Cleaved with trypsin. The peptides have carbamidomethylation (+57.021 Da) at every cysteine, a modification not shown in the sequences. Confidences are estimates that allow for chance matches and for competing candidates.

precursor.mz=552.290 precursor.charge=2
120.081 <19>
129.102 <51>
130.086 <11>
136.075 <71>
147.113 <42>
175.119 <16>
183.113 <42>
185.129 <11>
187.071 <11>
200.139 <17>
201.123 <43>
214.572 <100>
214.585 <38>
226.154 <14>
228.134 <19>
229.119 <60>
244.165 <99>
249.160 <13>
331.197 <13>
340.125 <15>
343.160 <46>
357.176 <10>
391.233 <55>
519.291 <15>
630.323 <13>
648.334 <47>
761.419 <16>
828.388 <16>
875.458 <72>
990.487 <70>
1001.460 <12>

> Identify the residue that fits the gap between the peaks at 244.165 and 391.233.
Difference 147.068, in line with phenylalanine (F) (residue mass 147.068).

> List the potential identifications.
IDNLEQFPK
Match confidence: 99%

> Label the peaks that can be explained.
y1+ = 147.113, y2+ = 244.165, y3+ = 391.233, y4+ = 519.291, y5+ = 648.334, y6+ = 761.419, y7+ = 875.458, y8+ = 990.487, b2+ = 229.119, b3+ = 343.160, y1-H2O+ = 129.102, y1-NH3+ = 130.086, y2-H2O+ = 226.154, y5-H2O+ = 630.323, a2+ = 201.123, int. NL-CO = 200.139, int. NL = 228.134, int. NLE = 357.176, immonium F = 120.081

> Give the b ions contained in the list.
b2 and b3.

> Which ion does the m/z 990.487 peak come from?
m/z 990.487 represents y8+, namely the last 8 residues (DNLEQFPK), charge 1+.